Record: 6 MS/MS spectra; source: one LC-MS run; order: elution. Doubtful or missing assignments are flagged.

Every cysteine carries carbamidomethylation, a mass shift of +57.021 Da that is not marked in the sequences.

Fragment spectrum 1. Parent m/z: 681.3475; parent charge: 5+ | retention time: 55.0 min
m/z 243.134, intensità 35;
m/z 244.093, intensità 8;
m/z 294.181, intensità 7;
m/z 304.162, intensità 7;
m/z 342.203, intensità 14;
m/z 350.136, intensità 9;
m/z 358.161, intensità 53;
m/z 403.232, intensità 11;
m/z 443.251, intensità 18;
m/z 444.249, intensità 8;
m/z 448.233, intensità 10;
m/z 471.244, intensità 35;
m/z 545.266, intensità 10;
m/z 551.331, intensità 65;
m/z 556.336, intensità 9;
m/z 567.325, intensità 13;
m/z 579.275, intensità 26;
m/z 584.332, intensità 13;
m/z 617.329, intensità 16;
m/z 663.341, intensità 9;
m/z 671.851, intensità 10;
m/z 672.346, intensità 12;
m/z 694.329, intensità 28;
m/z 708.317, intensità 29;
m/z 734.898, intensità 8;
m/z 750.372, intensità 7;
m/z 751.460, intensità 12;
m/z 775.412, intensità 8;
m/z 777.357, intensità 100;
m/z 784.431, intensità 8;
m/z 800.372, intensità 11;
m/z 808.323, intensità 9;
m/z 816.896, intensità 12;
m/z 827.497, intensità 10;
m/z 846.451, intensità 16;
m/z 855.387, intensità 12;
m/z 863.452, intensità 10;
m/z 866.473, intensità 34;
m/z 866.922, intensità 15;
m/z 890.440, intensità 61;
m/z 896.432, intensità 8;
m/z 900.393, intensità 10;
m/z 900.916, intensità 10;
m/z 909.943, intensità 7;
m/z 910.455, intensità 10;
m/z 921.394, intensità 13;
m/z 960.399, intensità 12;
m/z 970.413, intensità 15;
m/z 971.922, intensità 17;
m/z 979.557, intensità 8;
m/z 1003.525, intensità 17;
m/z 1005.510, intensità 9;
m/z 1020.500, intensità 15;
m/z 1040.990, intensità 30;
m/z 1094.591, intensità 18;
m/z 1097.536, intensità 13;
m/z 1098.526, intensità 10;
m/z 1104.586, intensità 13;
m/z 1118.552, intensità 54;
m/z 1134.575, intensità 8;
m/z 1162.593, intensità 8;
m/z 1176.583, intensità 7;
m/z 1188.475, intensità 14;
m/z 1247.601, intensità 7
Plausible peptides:
1) AQHIYHLPNKGEEDVSFDLLDIDTVPLGHK picked at isotope +2	0.90
Modifications: none; Measured neutral mass: 3401.701 Da (M+2 peak)
Peak annotations: 551.331 -> y5; 866.473 -> y8; 979.557 -> y9; 1094.591 -> y10; 403.232 -> y11³⁺; 750.372 -> b6; 863.452 -> b7; 816.896 -> b14²⁺; 909.943 -> b16²⁺; 1040.990 -> b18²⁺; 694.329 -> b18³⁺; 1097.536 -> b19²⁺; 342.203 -> int. DLL; 350.136 -> int. SFD

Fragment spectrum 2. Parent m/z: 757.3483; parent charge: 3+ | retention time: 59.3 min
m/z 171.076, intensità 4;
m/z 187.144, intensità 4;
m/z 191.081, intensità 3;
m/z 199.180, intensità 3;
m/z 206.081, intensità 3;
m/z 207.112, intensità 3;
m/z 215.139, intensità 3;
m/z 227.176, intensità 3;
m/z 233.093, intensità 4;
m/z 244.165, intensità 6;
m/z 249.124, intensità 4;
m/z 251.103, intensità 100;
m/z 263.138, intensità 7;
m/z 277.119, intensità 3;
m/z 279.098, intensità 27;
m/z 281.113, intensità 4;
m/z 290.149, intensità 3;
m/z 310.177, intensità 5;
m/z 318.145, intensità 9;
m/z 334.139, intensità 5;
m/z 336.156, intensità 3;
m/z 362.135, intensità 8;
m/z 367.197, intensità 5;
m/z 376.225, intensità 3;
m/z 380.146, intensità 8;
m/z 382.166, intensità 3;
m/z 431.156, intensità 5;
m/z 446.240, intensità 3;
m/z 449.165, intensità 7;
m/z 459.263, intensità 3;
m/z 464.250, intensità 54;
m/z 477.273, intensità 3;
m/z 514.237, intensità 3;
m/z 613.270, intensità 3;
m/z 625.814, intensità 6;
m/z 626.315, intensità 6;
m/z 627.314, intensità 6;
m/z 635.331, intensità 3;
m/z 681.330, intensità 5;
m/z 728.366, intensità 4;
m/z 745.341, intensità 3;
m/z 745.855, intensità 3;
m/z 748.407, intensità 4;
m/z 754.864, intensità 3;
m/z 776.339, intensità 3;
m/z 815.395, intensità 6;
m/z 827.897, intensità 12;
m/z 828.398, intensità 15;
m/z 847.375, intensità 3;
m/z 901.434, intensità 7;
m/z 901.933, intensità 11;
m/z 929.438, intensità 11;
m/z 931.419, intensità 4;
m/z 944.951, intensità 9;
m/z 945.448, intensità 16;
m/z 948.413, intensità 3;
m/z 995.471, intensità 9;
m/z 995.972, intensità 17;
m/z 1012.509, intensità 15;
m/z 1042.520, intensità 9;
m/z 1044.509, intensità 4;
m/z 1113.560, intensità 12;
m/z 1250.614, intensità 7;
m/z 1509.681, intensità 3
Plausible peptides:
1) DYTSFFEQHALNSTYPGYK picked at isotope +2	0.99
Modifications: none; Measured neutral mass: 2269.023 Da (M+2 peak)
Peak annotations: 310.177 -> y2; 367.197 -> y3; 464.250 -> y4; 627.314 -> y5; 728.366 -> y6; 815.395 -> y7; 929.438 -> y8; 1042.520 -> y9; 1113.560 -> y10; 1250.614 -> y11; 625.814 -> y11²⁺; 827.897 -> y14²⁺; 901.434 -> y15²⁺; 944.951 -> y16²⁺; 995.471 -> y17²⁺; 279.098 -> b2; 380.146 -> b3; 446.240 -> y4-H2O; 681.330 -> y12-NH3²⁺; 745.855 -> y13-NH3²⁺; 362.135 -> b3-H2O; 449.165 -> b4-H2O; 251.103 -> a2; 249.124 -> int. FE-CO; 277.119 -> int. FE; 318.145 -> int. YPG; 336.156 -> int. TSF; 626.315 -> y11²⁺ iso1; 828.398 -> y14²⁺ iso1; 901.933 -> y15²⁺ iso1; 945.448 -> y16²⁺ iso1; 995.972 -> y17²⁺ iso1

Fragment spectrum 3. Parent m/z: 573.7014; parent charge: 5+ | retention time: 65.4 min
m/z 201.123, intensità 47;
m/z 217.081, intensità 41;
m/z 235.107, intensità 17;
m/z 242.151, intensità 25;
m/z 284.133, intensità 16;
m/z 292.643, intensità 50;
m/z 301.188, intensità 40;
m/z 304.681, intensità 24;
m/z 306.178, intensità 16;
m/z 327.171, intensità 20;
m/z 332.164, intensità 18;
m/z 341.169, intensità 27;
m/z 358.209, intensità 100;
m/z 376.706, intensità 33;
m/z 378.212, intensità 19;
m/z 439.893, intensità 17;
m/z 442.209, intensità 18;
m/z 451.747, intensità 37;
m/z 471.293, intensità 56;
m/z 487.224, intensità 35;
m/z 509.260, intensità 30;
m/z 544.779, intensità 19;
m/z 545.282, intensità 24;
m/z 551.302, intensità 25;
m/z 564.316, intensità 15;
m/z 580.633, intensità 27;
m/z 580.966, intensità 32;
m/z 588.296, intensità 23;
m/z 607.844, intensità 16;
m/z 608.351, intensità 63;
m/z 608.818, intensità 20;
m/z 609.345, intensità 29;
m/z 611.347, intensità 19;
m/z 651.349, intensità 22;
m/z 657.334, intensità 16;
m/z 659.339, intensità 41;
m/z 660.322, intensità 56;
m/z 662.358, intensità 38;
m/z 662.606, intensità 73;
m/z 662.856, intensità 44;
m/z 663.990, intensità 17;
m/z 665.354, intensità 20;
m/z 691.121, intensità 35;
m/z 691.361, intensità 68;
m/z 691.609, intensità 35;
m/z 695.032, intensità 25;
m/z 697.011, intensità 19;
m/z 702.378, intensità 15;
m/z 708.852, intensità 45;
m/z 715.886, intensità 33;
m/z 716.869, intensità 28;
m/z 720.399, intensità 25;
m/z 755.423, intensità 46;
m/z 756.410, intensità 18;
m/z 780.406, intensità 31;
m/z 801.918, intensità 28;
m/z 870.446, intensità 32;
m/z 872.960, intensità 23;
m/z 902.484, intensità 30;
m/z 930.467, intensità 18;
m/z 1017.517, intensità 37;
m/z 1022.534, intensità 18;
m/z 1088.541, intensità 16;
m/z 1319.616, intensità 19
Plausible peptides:
1) TDNRPPVLVMHGLLGSSADFFHIGPGK picked at isotope +2	0.99
Modifications: none; Measured neutral mass: 2863.471 Da (M+2 peak)
Peak annotations: 301.188 -> y3; 358.209 -> y4; 471.293 -> y5; 608.351 -> y6; 304.681 -> y6²⁺; 755.423 -> y7; 378.212 -> y7²⁺; 902.484 -> y8; 451.747 -> y8²⁺; 1017.517 -> y9; 509.260 -> y9²⁺; 1088.541 -> y10; 544.779 -> y10²⁺; 588.296 -> y11²⁺; 660.322 -> y13²⁺; 716.869 -> y14²⁺; 801.918 -> y16²⁺; 870.446 -> y17²⁺; 580.633 -> y17³⁺; 657.334 -> y19³⁺; 695.032 -> y20³⁺; 217.081 -> b2; 487.224 -> b4; 292.643 -> b5²⁺; 341.169 -> b6²⁺; 780.406 -> b7; 659.339 -> b12²⁺; 439.893 -> b12³⁺; 715.886 -> b13²⁺; 235.107 -> b4-H2O²⁺; 284.133 -> b5-NH3²⁺; 332.164 -> b6-H2O²⁺; 545.282 -> y10²⁺ iso1; 580.966 -> y17³⁺ iso1

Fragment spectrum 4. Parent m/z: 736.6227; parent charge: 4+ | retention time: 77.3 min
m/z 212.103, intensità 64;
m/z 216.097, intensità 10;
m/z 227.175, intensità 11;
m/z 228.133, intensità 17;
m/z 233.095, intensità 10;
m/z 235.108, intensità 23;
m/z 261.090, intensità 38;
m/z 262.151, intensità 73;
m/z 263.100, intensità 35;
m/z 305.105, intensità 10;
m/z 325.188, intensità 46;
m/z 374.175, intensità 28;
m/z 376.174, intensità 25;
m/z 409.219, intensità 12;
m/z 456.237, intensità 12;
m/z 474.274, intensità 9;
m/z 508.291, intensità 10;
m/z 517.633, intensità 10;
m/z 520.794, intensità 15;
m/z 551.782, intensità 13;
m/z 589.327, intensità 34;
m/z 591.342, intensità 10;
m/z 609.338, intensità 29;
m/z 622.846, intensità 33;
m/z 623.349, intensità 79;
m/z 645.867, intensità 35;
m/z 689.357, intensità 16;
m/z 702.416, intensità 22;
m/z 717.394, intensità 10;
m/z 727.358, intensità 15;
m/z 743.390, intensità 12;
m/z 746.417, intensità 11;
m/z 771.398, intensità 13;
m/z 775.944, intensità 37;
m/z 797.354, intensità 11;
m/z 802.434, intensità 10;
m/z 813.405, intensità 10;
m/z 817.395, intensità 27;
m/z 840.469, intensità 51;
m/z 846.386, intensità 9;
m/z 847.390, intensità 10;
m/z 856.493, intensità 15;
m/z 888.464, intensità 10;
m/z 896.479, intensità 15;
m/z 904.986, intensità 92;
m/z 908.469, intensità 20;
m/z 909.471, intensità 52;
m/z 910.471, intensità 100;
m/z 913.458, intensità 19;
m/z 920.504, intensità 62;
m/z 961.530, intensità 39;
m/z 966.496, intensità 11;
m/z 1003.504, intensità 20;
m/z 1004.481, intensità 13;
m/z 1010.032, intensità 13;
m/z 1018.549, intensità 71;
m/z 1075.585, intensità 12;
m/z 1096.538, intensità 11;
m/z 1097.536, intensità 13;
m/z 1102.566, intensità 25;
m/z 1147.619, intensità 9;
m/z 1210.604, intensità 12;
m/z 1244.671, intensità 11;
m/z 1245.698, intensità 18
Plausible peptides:
1) FDTNGDGSINIEEFLIHIRPPLSDSR picked at isotope +1	0.80
2) FDTN(+0.98)GDGSINIEEFLIHIRPPLSDSR	0.05
Measured neutral mass: 2942.462 Da (M+1 peak)
Peak annotations (top candidate): 262.151 -> y2; 771.398 -> y7; 520.794 -> y9²⁺; 589.327 -> y10²⁺; 645.867 -> y11²⁺; 702.416 -> y12²⁺; 775.944 -> y13²⁺; 517.633 -> y13³⁺; 840.469 -> y14²⁺; 904.986 -> y15²⁺; 961.530 -> y16²⁺; 1018.549 -> y17²⁺; 263.100 -> b2; 910.471 -> y8-NH3; 896.479 -> y15-NH3²⁺; 1010.032 -> y17-NH3²⁺; 235.108 -> a2; 216.097 -> int. TN; 227.175 -> int. LI; 228.133 -> int. IN

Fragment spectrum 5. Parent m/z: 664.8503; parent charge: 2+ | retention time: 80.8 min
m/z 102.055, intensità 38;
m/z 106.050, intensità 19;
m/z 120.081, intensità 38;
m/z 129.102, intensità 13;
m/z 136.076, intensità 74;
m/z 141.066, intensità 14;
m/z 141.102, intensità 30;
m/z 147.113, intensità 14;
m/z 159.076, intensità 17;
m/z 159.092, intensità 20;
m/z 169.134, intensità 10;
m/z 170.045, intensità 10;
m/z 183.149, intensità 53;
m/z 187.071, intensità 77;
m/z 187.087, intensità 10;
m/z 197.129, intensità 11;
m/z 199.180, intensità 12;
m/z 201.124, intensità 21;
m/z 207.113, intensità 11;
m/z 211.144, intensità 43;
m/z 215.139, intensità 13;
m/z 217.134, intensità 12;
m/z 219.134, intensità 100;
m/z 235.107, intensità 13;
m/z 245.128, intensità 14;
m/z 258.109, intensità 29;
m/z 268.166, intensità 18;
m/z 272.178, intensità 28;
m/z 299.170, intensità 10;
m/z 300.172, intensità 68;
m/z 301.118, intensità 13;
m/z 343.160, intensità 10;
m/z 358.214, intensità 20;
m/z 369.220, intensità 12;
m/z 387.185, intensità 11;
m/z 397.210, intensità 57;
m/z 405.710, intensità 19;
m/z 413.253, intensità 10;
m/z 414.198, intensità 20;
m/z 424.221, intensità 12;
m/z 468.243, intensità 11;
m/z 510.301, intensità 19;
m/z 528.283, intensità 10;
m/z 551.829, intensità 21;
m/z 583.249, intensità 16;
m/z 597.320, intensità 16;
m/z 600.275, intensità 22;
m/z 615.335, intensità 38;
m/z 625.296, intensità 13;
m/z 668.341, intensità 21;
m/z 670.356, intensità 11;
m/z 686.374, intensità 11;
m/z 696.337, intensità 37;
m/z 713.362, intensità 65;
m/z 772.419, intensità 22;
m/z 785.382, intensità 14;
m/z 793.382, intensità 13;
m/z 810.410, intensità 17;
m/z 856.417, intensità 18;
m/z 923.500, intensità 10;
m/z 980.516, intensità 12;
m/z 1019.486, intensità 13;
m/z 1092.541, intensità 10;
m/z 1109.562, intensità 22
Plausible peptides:
1) LWLDNAPIGELS picked at isotope +1	0.99
Modifications: none; Measured neutral mass: 1327.686 Da (M+1 peak)
Peak annotations: 106.050 -> y1; 219.134 -> y2; 615.335 -> y6; 686.374 -> y7; 300.172 -> b2; 413.253 -> b3; 528.283 -> b4; 713.362 -> b6; 810.410 -> b7; 923.500 -> b8; 980.516 -> b9; 1109.562 -> b10; 201.124 -> y2-H2O; 387.185 -> y4-H2O; 597.320 -> y6-H2O; 625.296 -> b5-NH3; 696.337 -> b6-NH3; 793.382 -> b7-NH3; 1092.541 -> b10-NH3; 272.178 -> a2; 268.166 -> int. PIG; 343.160 -> int. LDN; 397.210 -> int. PIGE; 414.198 -> int. LDNA; 102.055 -> imm(E); 159.092 -> imm(W)

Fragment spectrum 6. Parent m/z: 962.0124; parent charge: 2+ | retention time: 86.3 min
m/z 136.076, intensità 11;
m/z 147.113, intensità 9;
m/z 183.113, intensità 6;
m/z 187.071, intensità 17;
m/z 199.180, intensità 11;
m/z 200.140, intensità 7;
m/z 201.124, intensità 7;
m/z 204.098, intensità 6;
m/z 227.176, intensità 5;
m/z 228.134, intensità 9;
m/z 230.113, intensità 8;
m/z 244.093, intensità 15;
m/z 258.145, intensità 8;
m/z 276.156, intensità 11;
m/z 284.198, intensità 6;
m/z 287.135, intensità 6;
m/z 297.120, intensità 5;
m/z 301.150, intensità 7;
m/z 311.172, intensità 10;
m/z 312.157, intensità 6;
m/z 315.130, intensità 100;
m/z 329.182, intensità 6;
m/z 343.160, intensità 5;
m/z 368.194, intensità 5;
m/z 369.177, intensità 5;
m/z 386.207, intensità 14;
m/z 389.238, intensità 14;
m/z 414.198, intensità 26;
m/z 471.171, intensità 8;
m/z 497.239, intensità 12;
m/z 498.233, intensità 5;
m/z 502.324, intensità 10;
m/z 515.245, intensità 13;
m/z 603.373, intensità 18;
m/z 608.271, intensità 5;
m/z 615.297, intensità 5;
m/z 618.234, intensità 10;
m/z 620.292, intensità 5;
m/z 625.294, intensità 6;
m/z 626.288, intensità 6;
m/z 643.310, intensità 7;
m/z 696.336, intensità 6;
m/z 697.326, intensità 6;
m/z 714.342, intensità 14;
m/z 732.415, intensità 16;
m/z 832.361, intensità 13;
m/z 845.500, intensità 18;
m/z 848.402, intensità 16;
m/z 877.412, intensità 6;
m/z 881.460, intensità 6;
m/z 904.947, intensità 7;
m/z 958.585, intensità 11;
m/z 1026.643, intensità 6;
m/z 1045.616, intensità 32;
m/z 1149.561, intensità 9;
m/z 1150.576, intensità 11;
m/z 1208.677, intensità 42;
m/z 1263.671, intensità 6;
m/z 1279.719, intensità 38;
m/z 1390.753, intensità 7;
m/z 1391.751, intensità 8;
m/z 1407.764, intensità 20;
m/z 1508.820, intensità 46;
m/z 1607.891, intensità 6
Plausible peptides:
1) ADQVTQAYSLLETLLEK picked at isotope +1	0.99
Modifications: none; Measured neutral mass: 1922.010 Da (M+1 peak)
Peak annotations: 147.113 -> y1; 276.156 -> y2; 389.238 -> y3; 502.324 -> y4; 603.373 -> y5; 732.415 -> y6; 845.500 -> y7; 958.585 -> y8; 1045.616 -> y9; 1208.677 -> y10; 1279.719 -> y11; 1407.764 -> y12; 1508.820 -> y13; 1607.891 -> y14; 187.071 -> b2; 315.130 -> b3; 414.198 -> b4; 515.245 -> b5; 643.310 -> b6; 714.342 -> b7; 877.412 -> b8; 258.145 -> y2-H2O; 1390.753 -> y12-NH3; 297.120 -> b3-H2O; 497.239 -> b5-H2O; 625.294 -> b6-H2O; 696.336 -> b7-H2O; 287.135 -> a3; 386.207 -> a4; 183.113 -> int. VT-H2O; 199.180 -> int. LL-CO; 200.140 -> int. QV-CO; 201.124 -> int. VT; 227.176 -> int. LL; 228.134 -> int. QV; 230.113 -> int. TQ; 244.093 -> int. DQ; 301.150 -> int. TQA; 311.172 -> int. QVT-H2O; 329.182 -> int. QVT; 343.160 -> int. DQV; 136.076 -> imm(Y); 1391.751 -> y12-NH3 iso1

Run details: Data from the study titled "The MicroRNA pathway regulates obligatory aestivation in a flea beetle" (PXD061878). The sample was prepared from Psylliodes chrysocephalus. The sample: material: whole body, adult females (pool of 4). enzyme=trypsin. Fragment spectra were generated by HCD and measured on Q Exactive.